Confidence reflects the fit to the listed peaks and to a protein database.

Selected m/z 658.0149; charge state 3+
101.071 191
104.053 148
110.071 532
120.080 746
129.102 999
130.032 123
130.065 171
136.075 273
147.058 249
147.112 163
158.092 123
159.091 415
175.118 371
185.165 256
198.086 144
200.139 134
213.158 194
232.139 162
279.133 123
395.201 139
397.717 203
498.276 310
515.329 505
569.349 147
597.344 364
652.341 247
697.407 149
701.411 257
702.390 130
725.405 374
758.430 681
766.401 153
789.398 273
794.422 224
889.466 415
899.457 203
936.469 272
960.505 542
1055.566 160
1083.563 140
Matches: {"RLGNGVQC[Propionamide]LAMGWGLLGR": "favoured"}
Marked peaks: 101.071 (immonium Q) | 104.053 (immonium M) | 158.092 (y1-NH3+) | 159.091 (immonium W) | 175.118 (y1+) | 232.139 (y2+) | 498.276 (b5+) | 515.329 (y5+) | 569.349 (a6+) | 597.344 (b6+) | 652.341 (prec-NH3+++) | 697.407 (a7+) | 701.411 (y6+) | 725.405 (b7+) | 758.430 (y7+) | 766.401 (y14++) | 889.466 (y8+) | 899.457 (b8+) | 960.505 (y9+) | 1083.563 (b10+)

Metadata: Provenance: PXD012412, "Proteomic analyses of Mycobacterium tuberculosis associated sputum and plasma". Species in the dataset: Mycobacterium tuberculosis and Homo sapiens. Recorded for this sample: extract: FASP tryptic digest. The digestion used trypsin. The fragmentation method was HCD, and the measurements were made on Q Exactive.